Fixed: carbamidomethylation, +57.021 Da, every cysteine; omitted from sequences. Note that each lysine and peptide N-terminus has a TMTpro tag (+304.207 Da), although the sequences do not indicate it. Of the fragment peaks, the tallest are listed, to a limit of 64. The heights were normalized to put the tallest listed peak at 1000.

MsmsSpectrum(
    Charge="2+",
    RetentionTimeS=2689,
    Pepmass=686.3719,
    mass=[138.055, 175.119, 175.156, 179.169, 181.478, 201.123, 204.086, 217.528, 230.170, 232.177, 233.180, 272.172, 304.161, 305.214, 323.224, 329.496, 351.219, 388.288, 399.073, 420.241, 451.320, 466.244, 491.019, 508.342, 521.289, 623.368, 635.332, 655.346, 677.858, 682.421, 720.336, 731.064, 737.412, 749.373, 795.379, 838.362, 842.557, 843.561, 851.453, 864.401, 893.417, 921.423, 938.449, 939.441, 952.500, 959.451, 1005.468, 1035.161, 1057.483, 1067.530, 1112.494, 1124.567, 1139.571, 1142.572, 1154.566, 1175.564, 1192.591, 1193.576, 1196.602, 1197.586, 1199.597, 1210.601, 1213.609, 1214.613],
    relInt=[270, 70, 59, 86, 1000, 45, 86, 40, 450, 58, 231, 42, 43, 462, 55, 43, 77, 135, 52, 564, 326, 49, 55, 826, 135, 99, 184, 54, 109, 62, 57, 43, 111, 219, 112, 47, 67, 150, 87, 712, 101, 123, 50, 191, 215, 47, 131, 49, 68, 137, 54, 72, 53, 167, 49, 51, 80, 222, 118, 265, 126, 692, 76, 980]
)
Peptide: DTNNDGK (99%)
Modified residues: only the fixed ones
Molecular formula: C44[13C]14H96N12[15N]4O21
Calculated mass: 1370.7287 Da
Peptide ends: one end was not made by the enzyme
Annotated peaks: y1 = 451.320 | y2 = 508.342 | y3 = 623.368 | y4 = 737.412 | y5 = 851.453 | y6 = 952.500 | b1 = 420.241 | b2 = 521.289 | b3 = 635.332 | b4 = 749.373 | b5 = 864.401 | b6 = 921.423 | precursor-NH3^2 = 677.858 | whole tag = 305.214

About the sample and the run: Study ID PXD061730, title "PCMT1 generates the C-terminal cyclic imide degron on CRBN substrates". Organisms in this study: Homo sapiens and Mus musculus. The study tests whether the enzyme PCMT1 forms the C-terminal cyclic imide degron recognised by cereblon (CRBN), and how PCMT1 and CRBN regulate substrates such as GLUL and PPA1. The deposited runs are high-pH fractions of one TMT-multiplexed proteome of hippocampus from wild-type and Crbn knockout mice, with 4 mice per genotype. Sample details: run type: fraction series; material: hippocampus; tmt channels: wild type and Crbn knockout mice (4 each); fraction: 7. The proteins had been digested by trypsin. Data were collected with HCD fragmentation on Orbitrap Eclipse.